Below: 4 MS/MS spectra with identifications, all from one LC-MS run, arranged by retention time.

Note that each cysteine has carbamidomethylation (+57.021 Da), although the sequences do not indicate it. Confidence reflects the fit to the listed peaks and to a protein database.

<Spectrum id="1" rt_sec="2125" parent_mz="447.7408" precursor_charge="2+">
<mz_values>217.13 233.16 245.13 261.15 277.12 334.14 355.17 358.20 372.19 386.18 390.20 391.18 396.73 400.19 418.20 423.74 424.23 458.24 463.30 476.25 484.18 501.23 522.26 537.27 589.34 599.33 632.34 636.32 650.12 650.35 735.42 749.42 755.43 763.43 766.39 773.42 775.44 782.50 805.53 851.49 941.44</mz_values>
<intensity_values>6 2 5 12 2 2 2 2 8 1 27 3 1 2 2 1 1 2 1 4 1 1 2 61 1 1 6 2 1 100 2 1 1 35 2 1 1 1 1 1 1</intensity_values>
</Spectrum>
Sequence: MLLFEGGK (0.99)
Bond coverage: 5 of 7
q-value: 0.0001
Annotated peaks: 217.13: a2 | 245.13: b2 | 261.15: y3 | 277.12: int FE | 372.19: y4-H2O | 390.20: y4 | 537.27: y5 | 632.34: y6-H2O | 650.35: y6 | 763.43: y7

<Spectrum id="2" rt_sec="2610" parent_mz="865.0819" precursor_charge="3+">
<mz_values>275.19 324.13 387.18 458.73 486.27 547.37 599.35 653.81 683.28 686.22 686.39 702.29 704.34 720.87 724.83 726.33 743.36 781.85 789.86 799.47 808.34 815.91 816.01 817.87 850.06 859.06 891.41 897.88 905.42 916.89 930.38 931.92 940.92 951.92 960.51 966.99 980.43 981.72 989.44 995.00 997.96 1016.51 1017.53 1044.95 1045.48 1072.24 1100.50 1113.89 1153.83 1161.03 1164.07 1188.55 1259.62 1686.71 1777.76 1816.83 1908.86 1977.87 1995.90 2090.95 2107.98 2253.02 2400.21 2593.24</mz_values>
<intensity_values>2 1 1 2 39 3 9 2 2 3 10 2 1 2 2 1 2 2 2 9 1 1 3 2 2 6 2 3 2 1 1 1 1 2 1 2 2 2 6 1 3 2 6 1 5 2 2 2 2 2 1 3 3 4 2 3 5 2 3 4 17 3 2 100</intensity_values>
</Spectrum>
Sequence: IVKEEGEEWSFNEGCLSIPDVR (0.90)
Bond coverage: 10 of 21
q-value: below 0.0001
Annotated peaks: 486.27: y4 | 599.35: b5 | 686.39: y6 | 724.83: b12 2+ | 799.47: y7 | 817.87: b14 2+ | 859.06: parent-H2O 3+ | 897.88: b15 2+ | 989.44: b17-NH3 2+ | 997.96: b17 2+ | 1016.51: y9 | 1045.48: b18-H2O 2+ | 1259.62: y11 | 1777.76: b15-NH3 | 1977.87: b17-NH3 | 2090.95: b18-NH3 | 2107.98: b18 | 2253.02: y19 | 2593.24: parent

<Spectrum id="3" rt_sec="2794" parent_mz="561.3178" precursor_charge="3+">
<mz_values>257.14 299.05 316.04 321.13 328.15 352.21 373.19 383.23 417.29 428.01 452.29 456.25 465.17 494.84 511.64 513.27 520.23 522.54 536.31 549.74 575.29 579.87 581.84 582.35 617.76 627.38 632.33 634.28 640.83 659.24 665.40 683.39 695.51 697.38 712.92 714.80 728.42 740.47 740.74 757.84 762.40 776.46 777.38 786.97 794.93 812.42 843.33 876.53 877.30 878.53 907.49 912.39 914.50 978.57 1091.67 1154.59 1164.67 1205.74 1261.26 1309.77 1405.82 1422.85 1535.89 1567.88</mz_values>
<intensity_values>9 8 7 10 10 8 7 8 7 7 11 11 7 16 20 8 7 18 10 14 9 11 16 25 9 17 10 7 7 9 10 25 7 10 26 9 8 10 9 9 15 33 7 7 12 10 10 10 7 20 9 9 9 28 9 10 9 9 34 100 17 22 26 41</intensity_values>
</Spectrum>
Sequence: MQIFAITHLPQIAAK (0.99)
Bond coverage: 9 of 14
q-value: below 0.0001
Annotated peaks: 373.19: b3 | 452.29: int LPQI | 581.84: y11 2+ | 627.38: y6 | 632.33: b11-NH3 2+ | 640.83: b11 2+ | 697.38: b12 2+ | 740.47: y7 | 978.57: y9 | 1091.67: y10 | 1309.77: y12 | 1405.82: y13-NH3 | 1422.85: y13

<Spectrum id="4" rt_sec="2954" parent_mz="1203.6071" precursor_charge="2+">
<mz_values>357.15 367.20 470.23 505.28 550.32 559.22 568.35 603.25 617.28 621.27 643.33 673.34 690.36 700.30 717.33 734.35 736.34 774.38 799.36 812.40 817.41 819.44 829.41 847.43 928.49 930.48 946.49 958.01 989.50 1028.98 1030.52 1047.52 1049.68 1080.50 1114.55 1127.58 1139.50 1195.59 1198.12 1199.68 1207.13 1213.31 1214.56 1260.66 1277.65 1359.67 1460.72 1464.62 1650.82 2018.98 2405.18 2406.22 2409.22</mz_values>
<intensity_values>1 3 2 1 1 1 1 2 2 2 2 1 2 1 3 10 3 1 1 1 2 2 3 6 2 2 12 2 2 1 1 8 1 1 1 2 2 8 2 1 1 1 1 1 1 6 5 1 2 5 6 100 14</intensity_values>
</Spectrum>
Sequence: TYNNQIIVTPNFGSVDYLYGK (0.90)
Bond coverage: 7 of 20
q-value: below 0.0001
Annotated peaks: 357.15: int NNQ | 367.20: y3 | 603.25: b5-H2O | 621.27: b5 | 643.33: y5 | 717.33: b6-NH3 | 734.35: b6 | 829.41: b7-H2O | 847.43: b7 | 928.49: b8-H2O | 946.49: b8 | 1030.52: b9-NH3 | 1127.58: b10-NH3 | 1359.67: y12 | 1460.72: y13

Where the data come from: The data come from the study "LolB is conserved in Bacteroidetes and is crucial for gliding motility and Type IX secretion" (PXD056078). The sample was taken from Flavobacterium johnsoniae. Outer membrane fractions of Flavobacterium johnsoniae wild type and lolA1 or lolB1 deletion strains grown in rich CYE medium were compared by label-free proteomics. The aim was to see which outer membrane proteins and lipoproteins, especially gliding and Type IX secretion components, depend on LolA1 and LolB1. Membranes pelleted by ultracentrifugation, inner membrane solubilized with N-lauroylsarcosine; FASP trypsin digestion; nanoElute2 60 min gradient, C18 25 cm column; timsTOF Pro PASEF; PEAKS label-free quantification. Proteins were proteolysed with trypsin. Data were collected on timsTOF Pro.